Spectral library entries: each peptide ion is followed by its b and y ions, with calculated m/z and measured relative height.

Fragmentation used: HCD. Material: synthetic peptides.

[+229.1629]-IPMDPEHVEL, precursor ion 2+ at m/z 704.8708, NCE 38
261.145 1 y_2
343.254 57 b_1
440.307 2 b_2
497.272 8 y_4
525.268 46 b_7^2+
571.348 6 b_3
574.802 6 b_8^2+
639.323 5 b_9^2+
686.374 100 b_4
723.367 7 y_6
783.427 3 b_5
912.470 85 b_6
1049.529 3 b_7
1066.487 3 y_9

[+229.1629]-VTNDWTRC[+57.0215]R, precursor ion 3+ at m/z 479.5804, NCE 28
175.119 3 y_1
296.653 1 y_4^2+
329.239 3 b_1
335.150 2 y_2
389.693 100 y_5^2+
430.286 2 b_2
447.206 1 y_6^2+
544.329 4 b_3
551.796 2 b_7^2+
554.751 3 y_8^2+
631.811 3 b_8^2+
659.356 42 b_4

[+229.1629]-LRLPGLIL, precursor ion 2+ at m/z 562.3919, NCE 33
132.102 6 y_1
245.186 19 y_2
343.254 2 b_1
355.250 2 b_4^2+
383.760 8 b_5^2+
440.303 49 b_6^2+
496.845 100 b_7^2+
499.355 5 b_2
512.344 7 y_5
612.439 6 b_3
625.428 2 y_6
766.514 3 b_5
781.529 3 y_7
879.598 23 b_6
992.682 4 b_7

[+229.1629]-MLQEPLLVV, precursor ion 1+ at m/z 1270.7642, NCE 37
217.155 1 y_2
361.211 94 b_1
474.295 79 b_2
540.376 1 y_5
602.353 100 b_3
731.396 82 b_4
828.449 31 b_5
941.533 33 b_6
1054.617 12 b_7
1153.685 3 b_8

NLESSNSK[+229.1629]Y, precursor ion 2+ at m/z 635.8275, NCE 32
182.081 5 y_1
228.134 38 b_2
357.177 23 b_3
444.209 3 b_4
539.339 17 y_2
626.371 24 y_3
740.414 25 y_4
827.446 31 y_5
914.478 100 y_6
1043.521 70 y_7

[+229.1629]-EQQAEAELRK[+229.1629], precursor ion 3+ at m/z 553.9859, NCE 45
323.234 34 y_3^2+
359.213 29 b_1
376.276 100 y_1
423.274 11 y_5^2+
487.271 31 b_2
523.314 6 y_7^2+
587.343 20 y_8^2+
615.330 38 b_3
645.461 6 y_3
686.367 26 b_4
815.410 30 b_5
845.541 5 y_5
886.447 14 b_6
974.583 6 y_6
1015.489 12 b_7
1045.620 9 y_7
1128.573 7 b_8
1173.679 5 y_8